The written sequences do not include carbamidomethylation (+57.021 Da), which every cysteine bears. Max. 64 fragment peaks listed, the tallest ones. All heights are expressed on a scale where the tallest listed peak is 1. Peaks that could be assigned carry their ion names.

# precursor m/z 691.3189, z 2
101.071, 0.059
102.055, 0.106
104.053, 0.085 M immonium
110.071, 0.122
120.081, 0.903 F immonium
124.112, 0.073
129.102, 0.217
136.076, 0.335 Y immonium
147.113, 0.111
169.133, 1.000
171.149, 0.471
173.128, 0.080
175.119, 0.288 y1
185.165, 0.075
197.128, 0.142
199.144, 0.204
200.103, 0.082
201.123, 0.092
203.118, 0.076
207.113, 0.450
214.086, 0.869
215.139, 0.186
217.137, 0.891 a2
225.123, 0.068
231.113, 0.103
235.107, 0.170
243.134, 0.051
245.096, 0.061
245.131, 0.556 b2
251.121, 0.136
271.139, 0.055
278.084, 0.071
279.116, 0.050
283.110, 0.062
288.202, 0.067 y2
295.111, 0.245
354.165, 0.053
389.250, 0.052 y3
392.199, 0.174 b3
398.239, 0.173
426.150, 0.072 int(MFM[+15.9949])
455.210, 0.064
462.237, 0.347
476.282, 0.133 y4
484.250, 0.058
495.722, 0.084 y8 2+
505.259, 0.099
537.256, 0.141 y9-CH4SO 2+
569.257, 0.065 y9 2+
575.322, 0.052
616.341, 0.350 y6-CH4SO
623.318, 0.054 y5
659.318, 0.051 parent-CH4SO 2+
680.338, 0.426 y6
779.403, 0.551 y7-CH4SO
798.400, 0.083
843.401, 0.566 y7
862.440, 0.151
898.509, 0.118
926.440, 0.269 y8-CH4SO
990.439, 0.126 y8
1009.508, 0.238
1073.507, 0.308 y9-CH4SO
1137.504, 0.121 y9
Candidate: LMFM[+15.9949]YGM[+15.9949]STLR (99%)
Mods: oxidation on M4 and oxidation on M7
Error: -0.5 ppm
Explained intensity: 49%
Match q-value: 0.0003
Protein: DUF1911 domain-containing protein (Cthe_2826, A3DJ96)
Protein positions: 57-67
Protein's organism: Acetivibrio thermocellus
Residues the ladder does not order: L1-M2

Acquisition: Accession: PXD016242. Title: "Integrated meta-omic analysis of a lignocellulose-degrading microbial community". Recorded for this sample: organism: SEM1b microbial consortium (Ruminiclostridium thermocellum, Coprothermobacter proteolyticus, Methanothermobacter thermautotrophicus and others); material: cells from culture; medium: spruce cellulose medium; time: 13 h. The protein sample was treated with trypsin for digestion. The instrument was Q Exactive, and the fragmentation method was HCD.